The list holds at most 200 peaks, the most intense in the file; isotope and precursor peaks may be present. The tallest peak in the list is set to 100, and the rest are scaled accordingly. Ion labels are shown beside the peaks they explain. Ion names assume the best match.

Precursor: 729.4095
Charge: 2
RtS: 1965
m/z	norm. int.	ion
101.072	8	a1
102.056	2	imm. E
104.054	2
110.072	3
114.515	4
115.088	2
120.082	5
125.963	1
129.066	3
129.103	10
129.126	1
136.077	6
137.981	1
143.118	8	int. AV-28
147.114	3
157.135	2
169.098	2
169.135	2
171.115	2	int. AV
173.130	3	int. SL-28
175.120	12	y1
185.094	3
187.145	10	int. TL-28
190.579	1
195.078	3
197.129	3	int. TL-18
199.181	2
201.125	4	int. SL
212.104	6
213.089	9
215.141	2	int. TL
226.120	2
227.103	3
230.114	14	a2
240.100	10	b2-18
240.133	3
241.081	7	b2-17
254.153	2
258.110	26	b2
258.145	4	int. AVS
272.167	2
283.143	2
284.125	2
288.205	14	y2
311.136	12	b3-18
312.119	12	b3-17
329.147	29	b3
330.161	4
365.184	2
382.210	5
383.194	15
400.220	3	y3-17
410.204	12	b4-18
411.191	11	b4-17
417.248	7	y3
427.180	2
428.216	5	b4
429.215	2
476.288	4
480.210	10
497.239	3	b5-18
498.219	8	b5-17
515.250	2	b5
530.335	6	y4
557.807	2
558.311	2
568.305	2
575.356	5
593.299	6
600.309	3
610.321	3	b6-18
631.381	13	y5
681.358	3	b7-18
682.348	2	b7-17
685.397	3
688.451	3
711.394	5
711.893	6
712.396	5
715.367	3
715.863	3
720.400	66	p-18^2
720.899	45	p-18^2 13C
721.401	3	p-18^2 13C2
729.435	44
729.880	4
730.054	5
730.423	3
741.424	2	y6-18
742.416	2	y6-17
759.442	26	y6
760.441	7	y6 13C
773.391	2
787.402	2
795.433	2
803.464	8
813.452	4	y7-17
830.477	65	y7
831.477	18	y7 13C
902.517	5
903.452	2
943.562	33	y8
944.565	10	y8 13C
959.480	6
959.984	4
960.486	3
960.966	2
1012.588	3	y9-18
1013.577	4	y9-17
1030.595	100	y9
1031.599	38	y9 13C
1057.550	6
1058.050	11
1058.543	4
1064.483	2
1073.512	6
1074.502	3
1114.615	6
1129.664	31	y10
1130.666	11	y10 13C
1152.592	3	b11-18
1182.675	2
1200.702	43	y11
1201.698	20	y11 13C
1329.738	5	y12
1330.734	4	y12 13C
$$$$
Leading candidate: QEAVSLAQTLELR [secure, 99%]
Modified residues: none
Calculated mass: 1456.7886 Da
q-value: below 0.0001
Probable co-eluting peptide: ARPEFSVDGNPDVDIVISTR, charge 3, m/z 729.71; its peaks: y4 476.29, y5 575.36, y7 803.46, b10 1073.51, y10 1114.62

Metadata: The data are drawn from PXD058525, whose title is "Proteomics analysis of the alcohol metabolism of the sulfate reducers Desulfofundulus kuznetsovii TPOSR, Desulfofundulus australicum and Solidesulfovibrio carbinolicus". Experimental condition: material: cells; genotype: wild type; treatment: electron donor: methanol; dose: 20 mM; medium: sulfate basal medium with cobalt and vitamin B12; time: mid-exponential phase. The protein sample was treated with trypsin for digestion. For these measurements the instrument was Orbitrap Exploris 480 and fragmentation was done by HCD.